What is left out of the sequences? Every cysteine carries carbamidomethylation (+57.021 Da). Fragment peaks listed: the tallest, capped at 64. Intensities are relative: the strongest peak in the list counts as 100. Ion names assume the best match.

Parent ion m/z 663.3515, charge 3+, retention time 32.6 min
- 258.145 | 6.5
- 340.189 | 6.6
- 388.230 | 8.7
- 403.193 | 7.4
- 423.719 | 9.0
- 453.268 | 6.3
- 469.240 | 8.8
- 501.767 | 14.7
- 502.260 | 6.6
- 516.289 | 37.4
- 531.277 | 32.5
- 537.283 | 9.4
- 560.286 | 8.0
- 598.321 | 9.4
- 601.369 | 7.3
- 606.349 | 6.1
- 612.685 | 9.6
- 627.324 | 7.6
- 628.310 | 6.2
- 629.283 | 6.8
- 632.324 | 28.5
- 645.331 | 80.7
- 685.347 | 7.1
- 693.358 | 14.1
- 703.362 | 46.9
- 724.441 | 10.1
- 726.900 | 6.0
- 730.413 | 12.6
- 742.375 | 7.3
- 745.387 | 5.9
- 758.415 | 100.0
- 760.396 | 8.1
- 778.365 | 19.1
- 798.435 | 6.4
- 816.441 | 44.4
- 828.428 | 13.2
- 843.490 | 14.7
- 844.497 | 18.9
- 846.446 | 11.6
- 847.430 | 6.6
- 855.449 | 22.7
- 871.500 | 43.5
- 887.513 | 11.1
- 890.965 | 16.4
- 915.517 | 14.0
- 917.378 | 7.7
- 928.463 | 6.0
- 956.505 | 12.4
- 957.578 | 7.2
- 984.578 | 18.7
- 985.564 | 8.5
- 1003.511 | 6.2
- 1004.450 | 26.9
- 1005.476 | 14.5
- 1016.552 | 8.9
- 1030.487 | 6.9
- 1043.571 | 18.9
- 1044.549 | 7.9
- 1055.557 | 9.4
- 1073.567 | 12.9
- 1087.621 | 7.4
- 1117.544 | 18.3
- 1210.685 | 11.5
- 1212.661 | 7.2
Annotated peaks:
388.23 y3 +NVR
516.29 y4 +Q
645.33 y5 +E
758.42 y6 +L
871.50 y7 +I
984.58 y8 +L
1210.69 y10 +PE
778.37 b7
1004.45 b9 +PE
1117.54 b10 +L
627.32 y5-H2O
628.31 y5-NH3
403.19 b4-H2O
340.19 internal PEL
453.27 internal PELI
Putative peptide: FVSSIEDPELILEQNVR (prob. 90%)
Mods: none
Elemental formula: C88H142N22O30
Monoisotopic mass: 1987.0262 Da
Precursor mass error: +3.2 ppm
Cleavages seen: 7 of 16
Precursor neutral mass: 1987.033 Da
Peptide ends: one end was not made by the enzyme
Stretches of unproven order: F1-D7, P8-E9, N15-R17

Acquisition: The sample under study is from Myxococcus xanthus. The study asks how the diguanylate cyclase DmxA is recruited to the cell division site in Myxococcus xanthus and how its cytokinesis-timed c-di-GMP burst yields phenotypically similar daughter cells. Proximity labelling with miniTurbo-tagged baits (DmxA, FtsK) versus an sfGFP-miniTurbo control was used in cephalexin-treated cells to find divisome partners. Protein cleavage by trypsin. Acquired on Orbitrap Exploris 480 with HCD.